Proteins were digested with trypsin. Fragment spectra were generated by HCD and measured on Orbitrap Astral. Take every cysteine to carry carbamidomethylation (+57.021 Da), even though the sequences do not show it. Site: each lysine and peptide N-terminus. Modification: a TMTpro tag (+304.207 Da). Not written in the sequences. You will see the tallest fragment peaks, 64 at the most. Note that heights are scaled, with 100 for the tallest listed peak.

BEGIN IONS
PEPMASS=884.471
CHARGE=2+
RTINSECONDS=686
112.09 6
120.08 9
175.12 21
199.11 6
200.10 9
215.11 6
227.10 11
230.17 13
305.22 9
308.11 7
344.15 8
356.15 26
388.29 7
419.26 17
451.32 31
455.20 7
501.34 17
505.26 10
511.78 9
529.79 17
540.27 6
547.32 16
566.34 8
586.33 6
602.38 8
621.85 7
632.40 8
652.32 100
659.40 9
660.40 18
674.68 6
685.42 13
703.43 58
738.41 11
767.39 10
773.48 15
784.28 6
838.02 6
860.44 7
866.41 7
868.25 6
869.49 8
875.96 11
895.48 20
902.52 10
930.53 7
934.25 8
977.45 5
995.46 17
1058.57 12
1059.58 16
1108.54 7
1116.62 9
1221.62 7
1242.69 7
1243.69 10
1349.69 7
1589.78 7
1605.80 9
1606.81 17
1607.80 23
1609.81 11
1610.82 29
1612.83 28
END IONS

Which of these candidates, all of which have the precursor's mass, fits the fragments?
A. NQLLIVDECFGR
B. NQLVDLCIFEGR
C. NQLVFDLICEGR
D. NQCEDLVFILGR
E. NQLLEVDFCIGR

Result: E, NQLLEVDFCIGR.

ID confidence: 0.99
Peaks accounted for:
mz,ion
112.09,immonium R-17
120.08,immonium F
175.12,y1
305.22,tag ion
344.15,internal-EVD
419.26,b1
505.26,y4
547.32,b2
632.40,a3
652.32,y5
660.40,b3
773.48,b4
866.41,y7
875.96,prec-17^2
902.52,b5
977.45,y8-18
995.46,y8
1108.54,y9
1116.62,b7
1221.62,y10
1349.69,y11